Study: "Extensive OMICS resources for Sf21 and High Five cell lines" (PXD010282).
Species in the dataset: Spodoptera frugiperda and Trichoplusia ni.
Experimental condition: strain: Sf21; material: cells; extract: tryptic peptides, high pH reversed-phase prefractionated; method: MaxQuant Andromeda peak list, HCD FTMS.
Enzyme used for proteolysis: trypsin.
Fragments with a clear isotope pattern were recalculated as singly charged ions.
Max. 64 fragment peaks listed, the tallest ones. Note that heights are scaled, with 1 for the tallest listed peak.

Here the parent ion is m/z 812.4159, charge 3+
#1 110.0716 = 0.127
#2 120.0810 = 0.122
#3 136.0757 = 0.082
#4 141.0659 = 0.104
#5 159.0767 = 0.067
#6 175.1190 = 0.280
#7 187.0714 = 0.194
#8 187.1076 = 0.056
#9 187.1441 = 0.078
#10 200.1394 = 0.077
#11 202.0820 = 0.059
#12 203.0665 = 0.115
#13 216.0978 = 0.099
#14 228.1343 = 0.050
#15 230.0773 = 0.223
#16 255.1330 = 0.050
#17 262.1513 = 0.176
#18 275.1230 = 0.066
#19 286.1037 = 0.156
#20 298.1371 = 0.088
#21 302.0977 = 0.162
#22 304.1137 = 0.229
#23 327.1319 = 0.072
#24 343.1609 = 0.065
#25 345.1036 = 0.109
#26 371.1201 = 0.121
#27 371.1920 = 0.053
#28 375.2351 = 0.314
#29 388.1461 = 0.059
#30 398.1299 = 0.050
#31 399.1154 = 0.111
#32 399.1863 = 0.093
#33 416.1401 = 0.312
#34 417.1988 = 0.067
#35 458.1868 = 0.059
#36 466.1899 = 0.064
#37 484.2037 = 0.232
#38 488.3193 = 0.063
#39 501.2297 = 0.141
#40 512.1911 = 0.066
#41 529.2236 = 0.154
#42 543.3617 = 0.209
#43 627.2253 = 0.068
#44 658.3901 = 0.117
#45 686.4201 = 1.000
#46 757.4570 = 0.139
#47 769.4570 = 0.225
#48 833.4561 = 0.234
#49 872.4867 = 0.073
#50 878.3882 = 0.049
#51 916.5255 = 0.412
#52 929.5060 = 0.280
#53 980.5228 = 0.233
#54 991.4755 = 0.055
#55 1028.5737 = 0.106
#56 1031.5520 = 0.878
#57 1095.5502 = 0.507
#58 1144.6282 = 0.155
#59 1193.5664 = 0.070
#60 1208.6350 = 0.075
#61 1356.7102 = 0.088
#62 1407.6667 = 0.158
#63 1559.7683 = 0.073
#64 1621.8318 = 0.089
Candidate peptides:
- SDTILFHHQGGVDVGDVDALALR (confident, 99%)
Mods: none; Calculated mass: 2434.2241 Da; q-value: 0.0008; Observed mass: 2434.226 Da; Stretches of unproven order: S1-D2, L5-H7, H8-Q9, V12-D13, A19-L22
Annotation: 110.0716 is immonium H, 120.0810 is immonium F, 175.1190 is y1, 203.0665 is b2, 286.1037 is b3-H2O, 304.1137 is b3, 371.1920 is GVDV internal, 399.1863 is b4-H2O, 417.1988 is b4, 543.3617 is y5, 658.3901 is y6, 757.4570 is y7, 872.4867 is y8, 929.5060 is y9, 1028.5737 is y10, 1193.5664 is b11, 1356.7102 is y14, 1407.6667 is b13, 1621.8318 is y16